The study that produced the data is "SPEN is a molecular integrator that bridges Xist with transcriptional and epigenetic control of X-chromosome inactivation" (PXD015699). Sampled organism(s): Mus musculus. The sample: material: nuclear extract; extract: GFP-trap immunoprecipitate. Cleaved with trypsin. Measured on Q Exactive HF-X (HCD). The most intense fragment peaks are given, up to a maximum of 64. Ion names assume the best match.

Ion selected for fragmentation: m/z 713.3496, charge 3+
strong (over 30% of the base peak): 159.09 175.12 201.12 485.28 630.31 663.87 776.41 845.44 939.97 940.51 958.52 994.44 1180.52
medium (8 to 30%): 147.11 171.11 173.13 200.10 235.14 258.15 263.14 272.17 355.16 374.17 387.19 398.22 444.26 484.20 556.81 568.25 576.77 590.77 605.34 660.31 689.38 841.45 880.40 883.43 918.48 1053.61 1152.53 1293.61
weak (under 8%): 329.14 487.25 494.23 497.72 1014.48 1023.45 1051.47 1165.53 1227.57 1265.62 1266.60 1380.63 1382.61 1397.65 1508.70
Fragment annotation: y1 147.11, y5 630.31, y7 845.44, y8 958.52, b2 201.12, b6 660.31, b8 880.40, b9 994.44, b9²⁺ 497.72, b10 1180.52, b10²⁺ 590.77, b11 1293.61, b12 1380.63, y2-H2O 258.15, y3-H2O 387.19, y8-H2O 940.51, a2 173.13, a10 1152.53, internal PQE 355.16, internal PQEE 484.20, immonium W 159.09
Suggested sequence: SLRDMGYGNWISKPQEEK - confident, 99%
Formula: C93H144N26O30S
Share of listed intensity explained: 55%
Backbone bonds with an ion: 9 of 17
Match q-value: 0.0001
Source protein: Double-stranded RNA-specific adenosine deaminase (Adar, Q99MU3)
Position in protein: 1151-1168
Taxon: Mus musculus
Observed mass: 2137.027 Da
Order not fixed by the main ion series: S1-L2, R3-G6, Y7-G8, P14-E17